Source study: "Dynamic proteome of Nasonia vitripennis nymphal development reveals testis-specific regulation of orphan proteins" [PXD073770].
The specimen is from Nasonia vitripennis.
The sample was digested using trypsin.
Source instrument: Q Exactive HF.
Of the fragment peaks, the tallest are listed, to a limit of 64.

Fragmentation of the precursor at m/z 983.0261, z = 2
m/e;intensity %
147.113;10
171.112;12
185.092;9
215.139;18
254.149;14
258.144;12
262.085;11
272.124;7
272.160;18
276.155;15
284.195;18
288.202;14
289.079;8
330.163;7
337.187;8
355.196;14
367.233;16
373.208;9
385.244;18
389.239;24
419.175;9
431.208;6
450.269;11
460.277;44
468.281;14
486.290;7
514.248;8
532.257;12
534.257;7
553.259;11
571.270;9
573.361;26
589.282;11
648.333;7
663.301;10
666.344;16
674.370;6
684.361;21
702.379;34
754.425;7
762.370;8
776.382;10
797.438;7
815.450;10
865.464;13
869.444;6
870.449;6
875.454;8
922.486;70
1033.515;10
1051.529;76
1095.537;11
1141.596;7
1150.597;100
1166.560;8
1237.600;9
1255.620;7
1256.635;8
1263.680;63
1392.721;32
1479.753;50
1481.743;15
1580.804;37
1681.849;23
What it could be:
#1 LGITTSEIVEGYEIALEK: 99%
Formula: C88H145N19O31
Calculated monoisotopic mass: 1964.0354 Da
Mass error: +1.1 ppm
Intensity explained: 71%
Protein match: T-complex protein 1 subunit theta (100116313, A0A7M7J578)
Position in protein: 121-138
Measured neutral mass: 1964.038 Da
Matched peaks:
y10 1150.597
y9 1051.529
y8 922.486
y11 1263.680
y13 1479.753
y4 460.277
y14 1580.804
y12 1392.721
y5 573.361
y3 389.239
y15 1681.849
b7-H2O 684.361
int. GIT 272.160
b4 385.244
int. IT 215.139
b3 284.195
b4-H2O 367.233
y2 276.155
b5-H2O 468.281
int. GIT-H2O 254.149
y7 865.464
b2 171.112
y2-H2O 258.144
y1 147.113
y9-H2O 1033.515
b8 815.450
int. TTSE 419.175
int. GITT 373.208
int. SEI 330.163
b8-H2O 797.438
b5 486.290